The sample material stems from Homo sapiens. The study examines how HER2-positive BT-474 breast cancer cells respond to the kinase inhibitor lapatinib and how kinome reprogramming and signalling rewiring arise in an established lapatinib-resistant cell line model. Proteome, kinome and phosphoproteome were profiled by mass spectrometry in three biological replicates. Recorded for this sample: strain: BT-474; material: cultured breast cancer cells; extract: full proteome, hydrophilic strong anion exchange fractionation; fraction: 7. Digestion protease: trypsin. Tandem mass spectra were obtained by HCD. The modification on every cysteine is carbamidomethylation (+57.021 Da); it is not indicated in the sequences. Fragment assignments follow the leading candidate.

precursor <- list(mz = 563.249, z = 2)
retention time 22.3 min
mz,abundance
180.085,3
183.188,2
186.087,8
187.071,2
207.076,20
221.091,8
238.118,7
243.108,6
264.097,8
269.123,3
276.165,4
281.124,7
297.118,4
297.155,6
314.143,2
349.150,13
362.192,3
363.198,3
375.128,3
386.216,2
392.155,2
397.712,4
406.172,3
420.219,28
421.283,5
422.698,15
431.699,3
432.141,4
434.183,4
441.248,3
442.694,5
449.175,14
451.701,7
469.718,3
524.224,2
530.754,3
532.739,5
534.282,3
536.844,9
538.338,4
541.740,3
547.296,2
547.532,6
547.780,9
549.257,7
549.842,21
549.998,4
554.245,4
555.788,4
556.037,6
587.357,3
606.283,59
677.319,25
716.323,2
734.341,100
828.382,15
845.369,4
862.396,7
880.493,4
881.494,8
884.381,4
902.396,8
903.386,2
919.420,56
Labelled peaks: [(276.165, "y2"), (363.198, "y3"), (420.219, "y4"), (549.257, "y5"), (606.283, "y6"), (677.319, "y7"), (734.341, "y8"), (862.396, "y9"), (431.699, "y9++"), (919.420, "y10"), (207.076, "b1"), (264.097, "b2"), (392.155, "b3"), (449.175, "b4"), (716.323, "y8-H2O"), (845.369, "y9-NH3"), (422.698, "y9-H2O++"), (902.396, "y10-NH3"), (451.701, "y10-NH3++"), (375.128, "b3-NH3"), (554.245, "parent-H2O++"), (186.087, "int. GQ"), (187.071, "int. GE"), (243.108, "int. GQG"), (314.143, "int. GQGA")]
Putative peptide: (carb)-YGQGAGEGSTR (confidence 0.99)
Formula: C44H68N16O19
Theoretical neutral mass: 1124.4847 Da
Share of listed intensity explained: 66%
Cleavages seen: 9 of 10
From protein: 182 kDa tankyrase-1-binding protein (TNKS1BP1, Q9C0C2)
Protein's organism: Homo sapiens
Residues the ladder does not order: T10-R11